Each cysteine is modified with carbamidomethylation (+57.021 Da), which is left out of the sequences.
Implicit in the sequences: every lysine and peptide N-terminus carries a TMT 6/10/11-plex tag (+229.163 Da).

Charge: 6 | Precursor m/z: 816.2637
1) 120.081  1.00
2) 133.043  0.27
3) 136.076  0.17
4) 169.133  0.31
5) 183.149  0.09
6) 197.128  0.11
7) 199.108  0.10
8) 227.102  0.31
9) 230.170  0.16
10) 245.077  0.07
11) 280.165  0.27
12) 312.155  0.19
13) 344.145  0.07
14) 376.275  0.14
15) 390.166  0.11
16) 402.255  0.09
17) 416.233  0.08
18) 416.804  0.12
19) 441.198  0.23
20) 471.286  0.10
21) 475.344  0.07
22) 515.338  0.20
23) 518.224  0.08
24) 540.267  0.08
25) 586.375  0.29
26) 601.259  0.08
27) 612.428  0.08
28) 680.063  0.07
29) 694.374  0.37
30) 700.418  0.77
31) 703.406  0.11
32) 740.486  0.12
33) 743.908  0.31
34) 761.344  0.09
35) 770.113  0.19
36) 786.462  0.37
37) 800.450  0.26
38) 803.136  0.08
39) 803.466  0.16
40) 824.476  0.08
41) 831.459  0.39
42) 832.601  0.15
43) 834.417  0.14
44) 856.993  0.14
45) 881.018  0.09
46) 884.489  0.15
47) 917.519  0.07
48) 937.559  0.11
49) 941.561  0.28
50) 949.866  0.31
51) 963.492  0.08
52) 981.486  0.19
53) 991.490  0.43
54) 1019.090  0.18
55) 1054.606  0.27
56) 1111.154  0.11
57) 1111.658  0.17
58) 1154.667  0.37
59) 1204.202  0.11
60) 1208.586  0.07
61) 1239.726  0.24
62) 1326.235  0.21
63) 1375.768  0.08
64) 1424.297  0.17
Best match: ATIANMCPEYGATAAFFPVDEVSIAYLLQTGREEDKVK (99%)
PTMs: only the fixed ones
Calculated mass: 4891.5385 Da
Mass error: +0.0 ppm
Explained intensity: 73%
Bonds covered: 20 of 37
Precursor neutral mass: 4891.539 Da
Order taken from the database: A1-T2, P8-F17, D20-E21, Q29-D35
Peak identities:
immonium F 120.081
immonium C(cam) 133.043
immonium Y 136.076
PV-CO internal 169.133
PV internal 197.128
PE-CO internal 199.108
PE internal 227.102
tag ion 230.170
DE internal 245.077
PVD internal 312.155
VDE internal 344.145
y1 376.275
PEY internal 390.166
b2 402.255
y3(2+) 416.804
PVDE internal 441.198
y2 475.344
b3 515.338
PEYGA internal 518.224
PVDEV internal 540.267
b4 586.375
b5 700.418
y14(3+) 703.406
y16(3+) 770.113
y17(3+) 803.136
a6 803.466
y10(2+) 824.476
b6 831.459
y3 832.601
y11(2+) 881.018
y19(3+) 884.489
y20(3+) 917.519
y12(2+) 937.559
y21(3+) 949.866
a7 963.492
b7 991.490
y13(2+) 1019.090
y14(2+) 1054.606
y15(2+) 1111.154
y15(2+) isotope 1111.658
y16(2+) 1154.667
y17(2+) 1204.202
y19(2+) 1326.235
y20(2+) 1375.768
y21(2+) 1424.297

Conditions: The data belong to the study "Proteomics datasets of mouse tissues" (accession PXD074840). Organism of origin: Mus musculus. Sample details: strain: C57BL/6N; sex: male and female mixed in TMT set. Digestion was done with trypsin. The instrument was Orbitrap Exploris 240, and the fragmentation method was HCD.